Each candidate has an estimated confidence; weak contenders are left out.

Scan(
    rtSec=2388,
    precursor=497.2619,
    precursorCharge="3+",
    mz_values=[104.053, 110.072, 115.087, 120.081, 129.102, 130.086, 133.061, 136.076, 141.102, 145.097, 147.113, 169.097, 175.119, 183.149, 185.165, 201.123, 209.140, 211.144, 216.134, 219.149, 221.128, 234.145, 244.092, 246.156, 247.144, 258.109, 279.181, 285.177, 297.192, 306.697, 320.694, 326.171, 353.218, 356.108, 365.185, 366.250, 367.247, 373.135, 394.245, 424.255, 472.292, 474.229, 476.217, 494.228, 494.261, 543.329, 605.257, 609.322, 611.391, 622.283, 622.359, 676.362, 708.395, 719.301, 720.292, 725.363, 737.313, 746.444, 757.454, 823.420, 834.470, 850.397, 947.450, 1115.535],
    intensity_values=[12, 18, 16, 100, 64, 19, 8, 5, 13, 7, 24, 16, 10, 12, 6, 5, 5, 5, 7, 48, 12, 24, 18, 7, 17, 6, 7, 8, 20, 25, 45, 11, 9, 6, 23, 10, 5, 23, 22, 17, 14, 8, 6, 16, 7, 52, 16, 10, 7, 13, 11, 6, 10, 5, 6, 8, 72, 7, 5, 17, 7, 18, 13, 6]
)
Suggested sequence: FVKPAPIDQEMSK (very strong, 99%)
Precursor mass error: -0.5 ppm; Share of listed intensity explained: 74%; Bond coverage: 11 of 12; Species: Dicentrarchus labrax; Neutral mass: 1488.764 Da; Residues whose order the peaks leave open: F1-V2
Identified fragments: 104.05 is immonium M | 120.08 is immonium F | 129.10 is y1-H2O+ | 130.09 is y1-NH3+ | 141.10 is internal PA-CO | 147.11 is y1+ | 169.10 is internal PA | 183.15 is internal PI-CO | 211.14 is internal PI | 216.13 is y2-H2O+ | 219.15 is a2+ | 234.15 is y2+ | 244.09 is internal DQ | 247.14 is b2+ | 258.11 is internal QE | 297.19 is internal KPA | 320.69 is b6++ | 326.17 is internal PID | 365.19 is y3+ | 373.14 is internal DQE | 394.25 is internal KPAP | 472.29 is b4+ | 474.23 is y8++ | 476.22 is y4-H2O+ | 494.23 is y4+ | 494.26 is internal PAPID | 543.33 is b5+ | 605.26 is y5-NH3+ | 622.28 is y5+ | 719.30 is y6-H2O+ | 720.29 is y6-NH3+ | 737.31 is y6+ | 850.40 is y7+ | 947.45 is y8+ | 1115.54 is y10+

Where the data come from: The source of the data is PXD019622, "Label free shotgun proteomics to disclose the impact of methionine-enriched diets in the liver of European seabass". The sample was prepared from Dicentrarchus labrax. The sample: material: liver; time: 85 days of feeding. Protease for the digest: trypsin. Instrument: Q Exactive.